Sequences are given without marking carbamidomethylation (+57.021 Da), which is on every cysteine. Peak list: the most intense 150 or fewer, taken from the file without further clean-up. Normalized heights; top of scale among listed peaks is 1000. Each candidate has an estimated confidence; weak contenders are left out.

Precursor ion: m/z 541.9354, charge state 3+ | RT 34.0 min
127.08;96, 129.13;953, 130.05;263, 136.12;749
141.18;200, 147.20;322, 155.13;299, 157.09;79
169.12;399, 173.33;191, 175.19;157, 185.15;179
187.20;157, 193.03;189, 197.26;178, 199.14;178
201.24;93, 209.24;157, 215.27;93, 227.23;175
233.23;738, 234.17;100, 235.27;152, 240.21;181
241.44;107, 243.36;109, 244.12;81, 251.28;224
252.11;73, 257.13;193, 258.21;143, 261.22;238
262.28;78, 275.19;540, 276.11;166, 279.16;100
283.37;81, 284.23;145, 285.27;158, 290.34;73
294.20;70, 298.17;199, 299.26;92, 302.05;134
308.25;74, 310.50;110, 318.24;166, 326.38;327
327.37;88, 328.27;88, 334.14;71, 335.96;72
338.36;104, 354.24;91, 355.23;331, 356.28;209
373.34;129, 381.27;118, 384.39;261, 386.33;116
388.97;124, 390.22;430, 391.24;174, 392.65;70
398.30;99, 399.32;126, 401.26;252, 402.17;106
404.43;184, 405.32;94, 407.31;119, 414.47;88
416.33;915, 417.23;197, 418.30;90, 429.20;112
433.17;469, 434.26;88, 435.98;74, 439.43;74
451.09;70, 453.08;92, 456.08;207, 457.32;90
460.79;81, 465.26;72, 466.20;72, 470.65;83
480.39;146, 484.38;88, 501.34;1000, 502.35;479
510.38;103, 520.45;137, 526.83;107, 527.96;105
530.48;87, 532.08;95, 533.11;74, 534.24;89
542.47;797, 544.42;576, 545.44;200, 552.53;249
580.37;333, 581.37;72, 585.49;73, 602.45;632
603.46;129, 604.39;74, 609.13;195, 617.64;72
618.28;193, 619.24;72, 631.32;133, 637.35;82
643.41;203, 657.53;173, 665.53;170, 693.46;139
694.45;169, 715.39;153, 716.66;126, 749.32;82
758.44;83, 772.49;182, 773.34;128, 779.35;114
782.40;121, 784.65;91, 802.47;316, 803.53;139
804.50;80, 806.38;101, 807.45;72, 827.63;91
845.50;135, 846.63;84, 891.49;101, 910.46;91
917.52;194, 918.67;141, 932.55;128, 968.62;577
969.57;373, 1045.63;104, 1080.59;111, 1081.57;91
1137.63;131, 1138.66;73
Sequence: M(+15.99)IEPGYDSLTPEKK
Estimated confidence: 99%
Modified residues: oxidation on M1 | Monoisotopic mass: 1622.7862 Da | Cleavages seen: 11 of 13
Fragment matches:
ion	m/z
y1-18	129.13
imm Y	136.12
y1	147.20
a2	233.23
b2	261.22
y2	275.19
y3-18	386.33
b3	390.22
y4	501.34
b5	544.42
b5 M+1	545.44
y5	602.45
y5 M+1	603.46
y6	715.39
y7	802.47
y7 M+1	803.53
y8	917.52
y8 M+1	918.67
y9	1080.59
y9 M+1	1081.57
y10	1137.63
y10 M+1	1138.66

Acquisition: The digesting enzyme was trypsin. The peptide ions were fragmented by HCD; the mass spectrometer was Orbitrap Fusion. Expect fragment mass errors of up to 0.5 m/z.